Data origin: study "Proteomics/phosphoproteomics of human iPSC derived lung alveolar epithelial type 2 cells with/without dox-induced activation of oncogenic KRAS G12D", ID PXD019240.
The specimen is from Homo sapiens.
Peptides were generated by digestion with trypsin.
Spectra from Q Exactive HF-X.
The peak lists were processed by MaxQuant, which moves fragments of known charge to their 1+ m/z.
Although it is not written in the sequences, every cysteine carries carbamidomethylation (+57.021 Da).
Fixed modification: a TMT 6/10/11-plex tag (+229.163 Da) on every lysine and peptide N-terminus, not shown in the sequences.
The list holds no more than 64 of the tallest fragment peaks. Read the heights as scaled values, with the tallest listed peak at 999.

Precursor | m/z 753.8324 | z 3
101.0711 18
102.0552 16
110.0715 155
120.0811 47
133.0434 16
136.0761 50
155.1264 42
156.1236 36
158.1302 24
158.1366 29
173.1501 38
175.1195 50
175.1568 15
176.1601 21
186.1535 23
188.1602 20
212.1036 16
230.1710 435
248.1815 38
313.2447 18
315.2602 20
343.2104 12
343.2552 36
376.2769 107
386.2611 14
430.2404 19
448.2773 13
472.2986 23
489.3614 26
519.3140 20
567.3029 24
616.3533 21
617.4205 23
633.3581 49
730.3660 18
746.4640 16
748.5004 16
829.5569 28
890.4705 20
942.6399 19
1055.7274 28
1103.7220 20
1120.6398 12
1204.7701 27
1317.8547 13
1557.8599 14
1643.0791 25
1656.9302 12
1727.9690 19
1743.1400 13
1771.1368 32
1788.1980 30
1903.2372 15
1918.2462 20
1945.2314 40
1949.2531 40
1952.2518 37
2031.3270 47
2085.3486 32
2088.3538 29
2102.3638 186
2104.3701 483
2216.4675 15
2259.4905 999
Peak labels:
precursor	2259.4905
cleaved tag	230.1710
y1	376.2769
b1	343.2552
b9	1771.1368
y9	1788.1980
b5	1055.7274
b3	829.5569
y6	1204.7701
y2	489.3614
b8	1643.0791
b2	472.2986
y3	617.4205
y5	1103.7220
a1	315.2602
b4	942.6399
immonium Q	101.0711
y4	746.4640
immonium E	102.0552
y7	1317.8547
a9	1743.1400
Hits:
#1 LEKLLTKEQLK (90%)
Mods: only the fixed ones
Formula: C93[13C]16H191N19[15N]4O26
Monoisotopic mass: 2258.4749 Da
Bond coverage: 10 of 10
Precursor neutral mass: 2258.475 Da
Order taken from the database: none